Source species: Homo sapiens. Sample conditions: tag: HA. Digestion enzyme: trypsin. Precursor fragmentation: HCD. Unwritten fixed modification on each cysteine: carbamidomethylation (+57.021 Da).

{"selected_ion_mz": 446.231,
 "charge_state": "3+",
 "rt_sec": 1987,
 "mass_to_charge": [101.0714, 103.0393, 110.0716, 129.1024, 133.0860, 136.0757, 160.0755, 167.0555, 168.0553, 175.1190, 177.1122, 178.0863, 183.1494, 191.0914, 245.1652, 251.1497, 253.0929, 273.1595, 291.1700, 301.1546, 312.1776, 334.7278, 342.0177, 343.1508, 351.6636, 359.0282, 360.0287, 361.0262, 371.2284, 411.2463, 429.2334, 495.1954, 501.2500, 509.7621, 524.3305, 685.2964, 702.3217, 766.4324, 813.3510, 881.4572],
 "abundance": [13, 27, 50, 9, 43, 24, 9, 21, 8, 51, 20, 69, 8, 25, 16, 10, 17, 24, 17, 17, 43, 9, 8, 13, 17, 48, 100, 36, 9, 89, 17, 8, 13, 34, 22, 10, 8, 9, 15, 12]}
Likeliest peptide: [Acetyl]-YLHDNQIVHR [99%]
PTMs: acetylation on the N-terminus | Chemical formula: C59H89N19O17 | Monoisotopic mass: 1335.6684 Da | Share of listed intensity explained: 54% | Bond coverage: 8 of 9 | From protein: Mitogen-activated protein kinase kinase kinase 5 (MAP3K5, Q99683) | Position in protein: 793-802
Ions assigned:
175.1190	y1
312.1776	y2
411.2463	y3
524.3305	y4
766.4324	y6
881.4572	y7
509.7621	y8++
685.2964	b5
343.1508	b5++
813.3510	b6
501.2500	y8-NH3++
301.1546	b2-H2O
178.0863	a1
291.1700	a2
251.1497	int. LH
253.0929	int. HD
495.1954	int. HDNQ
101.0714	immonium Q
110.0716	immonium H
136.0757	immonium Y